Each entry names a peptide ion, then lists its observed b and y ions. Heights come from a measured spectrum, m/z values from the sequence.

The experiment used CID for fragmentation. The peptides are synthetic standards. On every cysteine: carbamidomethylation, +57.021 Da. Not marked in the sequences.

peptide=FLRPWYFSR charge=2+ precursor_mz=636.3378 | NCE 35
257.660 = 2 (b4++)
261.160 = 42 (b2+)
262.151 = 26 (y2+)
379.685 = 9 (y5++)
409.219 = 32 (y3+)
417.261 = 269 (b3+)
428.211 = 27 (y6++)
432.232 = 17 (b6++)
505.766 = 24 (b7++)
506.262 = 88 (y7++)
514.314 = 14 (b4+)
549.282 = 30 (b8++)
562.804 = 38 (y8++)
572.283 = 79 (y4+)
700.393 = 65 (b5+)
758.362 = 46 (y5+)
855.415 = 1000 (y6+)
863.456 = 163 (b6+)
1010.525 = 138 (b7+)
1011.516 = 63 (y7+)
1097.557 = 136 (b8+)
1124.600 = 5 (y8+)

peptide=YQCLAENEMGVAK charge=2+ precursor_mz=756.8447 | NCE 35
218.150 = 31 (y2+)
292.129 = 277 (b2+)
317.218 = 26 (y3+)
374.240 = 120 (y4+)
439.208 = 18 (y8++)
452.160 = 249 (b3+)
505.280 = 133 (y5+)
531.268 = 14 (y10++)
565.244 = 146 (b4+)
611.284 = 276 (y11++)
634.323 = 97 (y6+)
636.281 = 135 (b5+)
675.313 = 95 (y12++)
748.366 = 671 (y7+)
765.324 = 42 (b6+)
877.408 = 532 (y8+)
879.367 = 29 (b7+)
948.445 = 780 (y9+)
1008.409 = 65 (b8+)
1061.530 = 454 (y10+)
1139.450 = 74 (b9+)
1196.471 = 39 (b10+)
1221.560 = 1000 (y11+)
1295.539 = 236 (b11+)
1349.619 = 35 (y12+)
1366.577 = 78 (b12+)

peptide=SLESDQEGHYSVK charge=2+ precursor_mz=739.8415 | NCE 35
201.123 = 2 (b2+)
246.181 = 55 (y2+)
330.166 = 93 (b3+)
333.213 = 254 (y3+)
410.203 = 4 (y7++)
417.198 = 41 (b4+)
474.233 = 50 (y8++)
492.207 = 14 (b9++)
496.277 = 523 (y4+)
531.746 = 57 (y9++)
532.225 = 125 (b5+)
573.739 = 12 (b10++)
575.262 = 542 (y10++)
617.255 = 17 (b11++)
633.336 = 241 (y5+)
639.784 = 1000 (y11++)
660.284 = 51 (b6+)
666.789 = 33 (b12++)
690.357 = 779 (y6+)
789.326 = 131 (b7+)
819.400 = 498 (y7+)
846.348 = 58 (b8+)
947.458 = 523 (y8+)
983.406 = 341 (b9+)
1062.485 = 425 (y9+)
1146.470 = 475 (b10+)
1149.517 = 718 (y10+)
1233.502 = 156 (b11+)
1278.560 = 335 (y11+)
1332.570 = 354 (b12+)

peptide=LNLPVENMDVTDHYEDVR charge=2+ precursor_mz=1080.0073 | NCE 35
341.218 = 9 (b3+)
389.214 = 18 (y3+)
438.271 = 2 (b4+)
518.257 = 32 (y4+)
537.340 = 18 (b5+)
666.382 = 35 (b6+)
681.320 = 103 (y5+)
690.298 = 4 (y11++)
739.851 = 2 (b13++)
747.320 = 20 (y12++)
780.425 = 15 (b7+)
818.379 = 298 (y6+)
821.383 = 8 (b14++)
909.902 = 1000 (y15++)
911.466 = 66 (b8+)
933.406 = 121 (y7+)
943.417 = 3 (b16++)
992.951 = 7 (b17++)
1023.465 = 28 (y17++)
1026.492 = 70 (b9+)
1034.454 = 264 (y8+)
1125.561 = 60 (b10+)
1133.522 = 179 (y9+)
1226.609 = 20 (b11+)
1248.549 = 162 (y10+)
1341.635 = 50 (b12+)
1379.590 = 115 (y11+)
1478.694 = 77 (b13+)
1493.633 = 162 (y12+)
1622.675 = 90 (y13+)
1641.758 = 60 (b14+)
1721.744 = 20 (y14+)
1770.800 = 41 (b15+)
1818.796 = 110 (y15+)
1885.827 = 320 (b16+)
1931.880 = 2 (y16+)
1984.896 = 55 (b17+)

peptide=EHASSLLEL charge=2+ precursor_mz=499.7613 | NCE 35
213.093 = 3 (b4++)
261.145 = 171 (y2+)
267.109 = 12 (b2+)
313.151 = 5 (b6++)
338.146 = 17 (b3+)
369.693 = 194 (b7++)
374.229 = 72 (y3+)
425.178 = 255 (b4+)
434.214 = 1000 (b8++)
487.313 = 38 (y4+)
512.210 = 7 (b5+)
574.345 = 10 (y5+)
625.294 = 119 (b6+)
661.377 = 8 (y6+)
732.414 = 8 (y7+)
738.378 = 562 (b7+)
867.421 = 675 (b8+)
869.473 = 41 (y8+)

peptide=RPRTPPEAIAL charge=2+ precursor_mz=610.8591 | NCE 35
203.139 = 48 (y2+)
254.161 = 233 (b2+)
316.223 = 14 (y3+)
353.211 = 44 (b6++)
410.262 = 87 (b3+)
417.733 = 660 (b7++)
453.251 = 279 (b8++)
484.282 = 7 (y9++)
509.793 = 563 (b9++)
511.310 = 56 (b4+)
532.809 = 67 (y10++)
545.312 = 1000 (b10++)
613.356 = 5 (y6+)
705.415 = 7 (b6+)
710.408 = 389 (y7+)
811.456 = 41 (y8+)
834.458 = 23 (b7+)
905.495 = 46 (b8+)
967.557 = 208 (y9+)
1018.579 = 28 (b9+)
1064.610 = 152 (y10+)
1089.616 = 4 (b10+)

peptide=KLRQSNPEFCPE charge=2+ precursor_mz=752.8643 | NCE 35
242.186 = 8 (b2+)
245.113 = 323 (y2+)
364.214 = 5 (b6++)
398.287 = 31 (b3+)
405.144 = 267 (y3+)
412.741 = 3 (b7++)
477.262 = 30 (b8++)
526.346 = 32 (b4+)
550.796 = 66 (b9++)
552.212 = 36 (y4+)
613.378 = 120 (b5+)
630.811 = 1000 (b10++)
632.275 = 33 (y10++)
679.338 = 142 (b11++)
681.255 = 10 (y5+)
688.817 = 65 (y11++)
727.421 = 611 (b6+)
778.308 = 385 (y6+)
824.474 = 41 (b7+)
892.351 = 25 (y7+)
953.516 = 333 (b8+)
979.383 = 7 (y8+)
1100.585 = 592 (b9+)
1107.441 = 15 (y9+)
1260.615 = 172 (b10+)
1263.542 = 47 (y10+)
1357.668 = 1 (b11+)
1376.626 = 36 (y11+)

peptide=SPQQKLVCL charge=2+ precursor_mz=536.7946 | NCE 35
185.092 = 38 (b2+)
285.156 = 1 (b5++)
292.133 = 732 (y2+)
313.151 = 18 (b3+)
316.694 = 1 (y5++)
341.698 = 17 (b6++)
380.723 = 2 (y6++)
391.201 = 127 (y3+)
391.232 = 127 (b7++)
441.209 = 100 (b4+)
444.752 = 191 (y7++)
471.247 = 486 (b8++)
493.279 = 302 (y8++)
504.285 = 35 (y4+)
569.304 = 83 (b5+)
632.380 = 121 (y5+)
682.388 = 165 (b6+)
760.439 = 156 (y6+)
781.457 = 1000 (b7+)
888.497 = 105 (y7+)
941.487 = 48 (b8+)
985.550 = 1 (y8+)

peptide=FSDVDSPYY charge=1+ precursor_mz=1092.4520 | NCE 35
345.145 = 90 (y2+)
350.135 = 55 (b3+)
442.197 = 1000 (y3+)
449.203 = 74 (b4+)
529.229 = 465 (y4+)
564.230 = 81 (b5+)
644.256 = 135 (y5+)
651.262 = 721 (b6+)
743.325 = 51 (y6+)
748.315 = 103 (b7+)
858.352 = 114 (y7+)
911.378 = 1000 (b8+)
945.384 = 12 (y8+)

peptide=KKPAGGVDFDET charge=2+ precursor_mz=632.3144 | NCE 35
249.108 = 34 (y2+)
257.197 = 63 (b2+)
270.169 = 8 (b6++)
354.250 = 30 (b3+)
364.135 = 20 (y3+)
377.216 = 29 (b8++)
425.287 = 42 (b4+)
450.751 = 38 (b9++)
482.309 = 41 (b5+)
508.264 = 286 (b10++)
511.203 = 98 (y4+)
539.330 = 30 (b6+)
568.267 = 71 (y11++)
572.785 = 1000 (b11++)
626.230 = 12 (y5+)
638.398 = 42 (b7+)
725.299 = 14 (y6+)
753.425 = 394 (b8+)
782.320 = 28 (y7+)
839.342 = 57 (y8+)
900.494 = 127 (b9+)
910.379 = 21 (y9+)
1007.432 = 419 (y10+)
1015.521 = 306 (b10+)
1135.527 = 104 (y11+)
1144.563 = 60 (b11+)

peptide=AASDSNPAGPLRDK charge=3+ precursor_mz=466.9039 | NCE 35
143.081 = 349 (b2+)
147.113 = 25 (y1+)
209.624 = 3 (y3++)
230.114 = 79 (b3+)
262.140 = 12 (y2+)
266.166 = 9 (y4++)
314.692 = 132 (y5++)
343.203 = 178 (y6++)
345.140 = 61 (b4+)
378.722 = 16 (y7++)
418.241 = 54 (y3+)
427.248 = 134 (y8++)
432.173 = 24 (b5+)
484.270 = 148 (y9++)
527.786 = 1000 (y10++)
531.325 = 28 (y4+)
546.215 = 25 (b6+)
626.799 = 55 (b13++)
643.268 = 25 (b7+)
664.334 = 423 (y13++)
685.399 = 289 (y6+)
714.305 = 5 (b8+)
756.436 = 7 (y7+)
771.327 = 2 (b9+)
853.489 = 11 (y8+)
868.380 = 1 (b10+)
981.464 = 1 (b11+)